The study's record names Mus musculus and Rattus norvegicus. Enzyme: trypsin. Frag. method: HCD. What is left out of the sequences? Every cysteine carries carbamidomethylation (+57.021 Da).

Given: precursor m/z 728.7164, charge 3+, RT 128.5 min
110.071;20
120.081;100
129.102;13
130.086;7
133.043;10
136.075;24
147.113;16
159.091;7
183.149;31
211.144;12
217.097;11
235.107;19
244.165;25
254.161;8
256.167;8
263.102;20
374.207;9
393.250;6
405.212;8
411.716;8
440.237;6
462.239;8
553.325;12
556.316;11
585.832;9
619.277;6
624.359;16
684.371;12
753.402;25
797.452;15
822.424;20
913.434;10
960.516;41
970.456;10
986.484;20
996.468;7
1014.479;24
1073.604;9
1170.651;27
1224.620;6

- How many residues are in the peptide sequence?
  Its length is 17 residues.

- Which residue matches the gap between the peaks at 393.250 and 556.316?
  The distance between the peaks is 163.066, which fits the residue mass of tyrosine (Y), 163.063.

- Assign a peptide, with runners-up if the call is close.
  RPWLAECTPIYIQYFVK
Certainty: near certain, 99%

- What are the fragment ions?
  F immonium at 120.08 | y1-H2O at 129.10 | y1-NH3 at 130.09 | C(cam) immonium at 133.04 | Y immonium at 136.08 | y1 at 147.11 | W immonium at 159.09 | PI-CO internal at 183.15 | PI internal at 211.14 | b2 at 254.16 | PIY internal at 374.21 | y3 at 393.25 | YIQ internal at 405.21 | b3 at 440.24 | b4 at 553.33 | y4 at 556.32 | y9(2+) at 585.83 | b5 at 624.36 | y5 at 684.37 | b6 at 753.40 | y6 at 797.45 | b7 at 913.43 | y7 at 960.52 | a8 at 986.48 | b8-H2O at 996.47 | b8 at 1014.48 | y8 at 1073.60 | y9 at 1170.65 | b10 at 1224.62

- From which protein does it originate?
  Plasma membrane calcium-transporting ATPase 1 (Atp2b1, G5E829, Mus musculus), residues 402 to 418 (not unique: other genes encoding it, 1).

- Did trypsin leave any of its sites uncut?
  There are none.

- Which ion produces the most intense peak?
  The ion observed at m/z 120.081 is F immonium. It represents the immonium ion of phenylalanine.

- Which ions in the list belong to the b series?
  b2, b3, b4, b5, b6, b7, b8 and b10.